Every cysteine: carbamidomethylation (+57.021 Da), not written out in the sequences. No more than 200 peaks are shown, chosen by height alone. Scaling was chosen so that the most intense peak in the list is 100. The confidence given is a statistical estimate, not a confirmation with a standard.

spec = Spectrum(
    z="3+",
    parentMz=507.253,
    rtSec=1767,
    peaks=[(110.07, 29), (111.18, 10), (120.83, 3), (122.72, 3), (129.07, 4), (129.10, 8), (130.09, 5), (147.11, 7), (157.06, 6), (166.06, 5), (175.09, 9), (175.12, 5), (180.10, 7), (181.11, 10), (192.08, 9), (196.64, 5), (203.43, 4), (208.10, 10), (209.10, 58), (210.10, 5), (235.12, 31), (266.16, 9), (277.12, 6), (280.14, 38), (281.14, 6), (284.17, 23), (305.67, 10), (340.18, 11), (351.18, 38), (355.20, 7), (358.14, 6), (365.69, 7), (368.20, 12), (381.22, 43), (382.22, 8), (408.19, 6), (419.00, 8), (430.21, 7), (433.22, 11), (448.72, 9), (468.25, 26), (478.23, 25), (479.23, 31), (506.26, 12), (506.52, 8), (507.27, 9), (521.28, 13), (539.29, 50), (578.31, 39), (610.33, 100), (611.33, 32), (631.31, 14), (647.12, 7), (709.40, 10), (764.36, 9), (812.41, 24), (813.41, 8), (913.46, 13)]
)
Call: (carb)-HAAQVTCVAASPHK 99%
Elemental formula: C63H102N22O20S; Calculated mass: 1518.7361 Da; From protein: Methylosome protein WDR77 (WDR77, Q9BQA1); Species: Homo sapiens; Stretches of unproven order: H1-C7
Annotated peaks:
ion	m/z
immonium H	110.07
y1-H2O+	129.10
y1-NH3+	130.09
y1+	147.11
y2-H2O+	266.16
y2+	284.17
y6++	305.67
y7++	355.20
y3+	381.22
y4+	468.25
y5-H2O+	521.28
y5+	539.29
y6+	610.33
y6+ iso1	611.33
y7+	709.40

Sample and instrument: Sample source (organism): Homo sapiens. Fragment ions were generated by HCD.